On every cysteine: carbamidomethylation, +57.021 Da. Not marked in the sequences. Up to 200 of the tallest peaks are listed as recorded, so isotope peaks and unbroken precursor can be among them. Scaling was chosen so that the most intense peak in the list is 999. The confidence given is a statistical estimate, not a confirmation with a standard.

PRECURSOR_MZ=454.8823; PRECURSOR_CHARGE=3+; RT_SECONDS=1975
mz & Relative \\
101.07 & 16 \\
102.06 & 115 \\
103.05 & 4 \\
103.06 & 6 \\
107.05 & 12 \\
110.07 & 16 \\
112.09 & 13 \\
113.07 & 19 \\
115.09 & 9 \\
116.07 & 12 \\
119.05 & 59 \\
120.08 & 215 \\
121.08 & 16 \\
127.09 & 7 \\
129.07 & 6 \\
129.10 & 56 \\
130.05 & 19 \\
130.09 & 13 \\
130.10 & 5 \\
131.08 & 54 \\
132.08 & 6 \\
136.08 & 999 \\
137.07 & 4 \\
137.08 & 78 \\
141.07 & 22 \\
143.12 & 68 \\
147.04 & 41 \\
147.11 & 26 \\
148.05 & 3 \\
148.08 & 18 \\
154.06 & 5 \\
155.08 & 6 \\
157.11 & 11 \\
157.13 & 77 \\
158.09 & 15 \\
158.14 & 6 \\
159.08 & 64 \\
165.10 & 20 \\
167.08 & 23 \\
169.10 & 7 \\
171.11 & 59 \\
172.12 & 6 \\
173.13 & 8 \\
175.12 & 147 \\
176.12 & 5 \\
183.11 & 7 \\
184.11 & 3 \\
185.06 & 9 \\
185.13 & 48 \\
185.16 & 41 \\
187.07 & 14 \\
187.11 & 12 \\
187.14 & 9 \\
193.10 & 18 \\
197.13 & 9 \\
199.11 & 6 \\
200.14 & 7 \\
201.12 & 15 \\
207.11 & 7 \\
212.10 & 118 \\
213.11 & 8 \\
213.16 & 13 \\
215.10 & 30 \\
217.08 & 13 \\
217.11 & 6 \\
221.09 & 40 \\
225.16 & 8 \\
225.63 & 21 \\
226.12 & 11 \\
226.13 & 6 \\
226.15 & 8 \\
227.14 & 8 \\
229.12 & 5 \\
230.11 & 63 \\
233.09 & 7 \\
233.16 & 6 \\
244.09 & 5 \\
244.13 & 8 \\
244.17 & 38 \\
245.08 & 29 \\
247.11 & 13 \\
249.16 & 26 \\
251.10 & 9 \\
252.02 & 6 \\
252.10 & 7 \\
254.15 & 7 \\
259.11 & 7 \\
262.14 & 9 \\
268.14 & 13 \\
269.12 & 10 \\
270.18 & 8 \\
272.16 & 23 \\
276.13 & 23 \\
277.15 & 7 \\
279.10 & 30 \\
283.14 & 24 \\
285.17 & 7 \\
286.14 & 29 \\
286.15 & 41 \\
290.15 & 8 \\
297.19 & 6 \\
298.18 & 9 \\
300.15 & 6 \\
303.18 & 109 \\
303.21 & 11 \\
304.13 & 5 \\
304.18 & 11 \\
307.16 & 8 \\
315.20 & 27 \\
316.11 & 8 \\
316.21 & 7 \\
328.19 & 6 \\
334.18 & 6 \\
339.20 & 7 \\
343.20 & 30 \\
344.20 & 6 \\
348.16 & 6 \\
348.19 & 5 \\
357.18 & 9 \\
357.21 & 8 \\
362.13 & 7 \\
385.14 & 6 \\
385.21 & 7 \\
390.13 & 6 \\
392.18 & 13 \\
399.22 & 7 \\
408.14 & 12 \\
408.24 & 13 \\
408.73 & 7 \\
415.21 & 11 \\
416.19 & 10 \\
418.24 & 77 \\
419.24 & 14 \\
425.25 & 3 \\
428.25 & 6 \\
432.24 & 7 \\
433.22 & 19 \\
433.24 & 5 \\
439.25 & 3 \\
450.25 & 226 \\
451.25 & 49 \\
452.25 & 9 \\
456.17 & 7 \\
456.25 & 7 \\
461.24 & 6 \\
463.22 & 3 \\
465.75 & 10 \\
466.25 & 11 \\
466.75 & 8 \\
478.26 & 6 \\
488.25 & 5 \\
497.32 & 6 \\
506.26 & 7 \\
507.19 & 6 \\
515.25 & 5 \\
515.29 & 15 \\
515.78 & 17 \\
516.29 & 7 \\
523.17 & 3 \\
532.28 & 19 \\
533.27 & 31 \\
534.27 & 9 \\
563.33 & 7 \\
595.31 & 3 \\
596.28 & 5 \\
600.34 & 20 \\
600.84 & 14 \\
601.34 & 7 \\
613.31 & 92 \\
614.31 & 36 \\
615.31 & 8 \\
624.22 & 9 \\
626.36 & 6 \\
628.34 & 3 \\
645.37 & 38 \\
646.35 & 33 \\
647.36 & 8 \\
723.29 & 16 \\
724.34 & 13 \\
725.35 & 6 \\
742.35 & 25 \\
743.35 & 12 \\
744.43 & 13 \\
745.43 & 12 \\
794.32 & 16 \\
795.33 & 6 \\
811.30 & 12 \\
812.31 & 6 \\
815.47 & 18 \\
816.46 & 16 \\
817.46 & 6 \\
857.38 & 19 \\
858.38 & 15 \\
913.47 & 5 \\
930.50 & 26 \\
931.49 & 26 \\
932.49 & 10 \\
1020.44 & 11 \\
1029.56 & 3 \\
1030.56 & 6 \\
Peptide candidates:
1) ASALYDEYFQR (very strong)
Chemical formula: C62H87N15O20; Calculated mass: 1361.6252 Da; Mass error: -0.1 ppm; Bond coverage: 9 of 10; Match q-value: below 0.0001; Observed mass: 1361.625 Da; Residues whose order the peaks leave open: A1-S2
Assigned peaks:
- 136.08: Imm-Y
- 450.25: y3
- 120.08: Imm-F
- 175.12: y1
- 212.10: b3-H2O
- 102.06: Imm-E
- 303.18: y2
- 613.31: y4
- 137.08: Imm-Y 13C
- 157.13: internal AL-CO
- 159.08: b2
- 230.11: b3
- 131.08: a2
- 451.25: y3 13C
- 185.13: internal AL
- 286.15: y2-NH3
- 614.31: y4 13C
- 343.20: b4
- 279.10: internal YD
- 245.08: internal DE
- 315.20: a4
- 249.16: internal LY-CO
- 742.35: y5
- 272.16: internal SAL
- 276.13: internal FQ
- 141.07: b2-H2O
- 225.63: y3²⁺
- 433.22: y3-NH3
- 857.38: y6
- 101.07: Imm-Q
- 121.08: Imm-F 13C
- 158.09: y1-NH3
- 858.38: y6 13C
- 724.34: y5-H2O
- 217.08: internal DE-CO
- 392.18: internal LYD
- 112.09: Imm-R-NH3
- 408.14: internal YDE
- 743.35: y5 13C
- 304.18: y2 13C
- 1020.44: y7
- 157.11: y1-H2O
- 452.25: y3 13C2
- 251.10: internal YD-CO
- 615.31: y4 13C2
- 307.16: y4²⁺
- 213.11: b3-H2O 13C
- 316.21: a4 13C
- 506.26: b5
- 285.17: y2-H2O
- 254.15: internal SAL-H2O
- 277.15: internal LY
- 132.08: a2 13C
- 390.13: internal YDE-H2O
- 478.26: a5
- 226.13: y3²⁺ 13C
- 103.06: Imm-E 13C
- 217.11: y3-NH3²⁺
- 725.35: y5-H2O 13C
- 158.14: internal AL-CO 13C
- 344.20: b4 13C
- 596.28: y4-NH3
- 488.25: b5-H2O
- 348.19: internal ALY
- 176.12: y1 13C
- 463.22: internal ALYD
Apparently also in the isolation window: YGLVDAVLNKRD (3+, m/z 454.92): b2 221.09, y2 290.15, b3 334.18, y3 418.24, b4 433.24, y4 532.28, y5 645.37, y6 744.43, y7 815.47, y8 930.50, y9 1029.56

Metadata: This one is from Aliivibrio salmonicida LFI1238. Experimental condition: strain: LFI1238; medium: minimal medium with 1% beta-chitin as sole carbon source; time: mid-exponential phase. Digestion: trypsin. Acquisition details: instrument Q Exactive, fragmentation HCD.